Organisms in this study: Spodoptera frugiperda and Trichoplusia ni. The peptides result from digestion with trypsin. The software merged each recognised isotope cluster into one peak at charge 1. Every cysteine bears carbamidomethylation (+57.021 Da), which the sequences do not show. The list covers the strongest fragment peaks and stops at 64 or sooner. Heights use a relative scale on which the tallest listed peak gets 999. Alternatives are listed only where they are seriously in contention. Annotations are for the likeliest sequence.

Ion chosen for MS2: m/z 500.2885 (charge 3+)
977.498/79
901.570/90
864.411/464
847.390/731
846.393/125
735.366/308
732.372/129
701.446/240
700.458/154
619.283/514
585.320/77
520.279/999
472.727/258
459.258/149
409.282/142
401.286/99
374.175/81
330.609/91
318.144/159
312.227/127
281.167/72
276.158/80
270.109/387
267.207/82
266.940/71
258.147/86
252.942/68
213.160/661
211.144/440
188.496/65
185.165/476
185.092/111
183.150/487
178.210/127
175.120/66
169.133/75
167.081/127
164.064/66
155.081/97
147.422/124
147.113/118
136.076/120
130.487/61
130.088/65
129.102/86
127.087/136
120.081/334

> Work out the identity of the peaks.
147.113 is y1 +K, 276.158 is y2 +E, 520.279 is y4 +PF, 735.366 is y6 +NT, 864.411 is y7 +E, 977.498 is y8 +I, 213.160 is b2 +LV, 312.227 is b3 +V, 409.282 is b4 +P, 129.102 is y1-18, 130.088 is y1-17, 258.147 is y2-18, 846.393 is y7-18, 847.390 is y7-17, 585.320 is y10-18^2, 185.165 is a2, 183.150 is internal-PI-28, 211.144 is internal-PI, 120.081 is imm. F

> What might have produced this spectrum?
LVVPIIENTPFEK - 99%

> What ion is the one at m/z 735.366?
Peak m/z 735.366 -> y6: the last 6 residues (NTPFEK), charge 1+.

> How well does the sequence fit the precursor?
Error -0.4 ppm vs. calculated m/z 500.2887.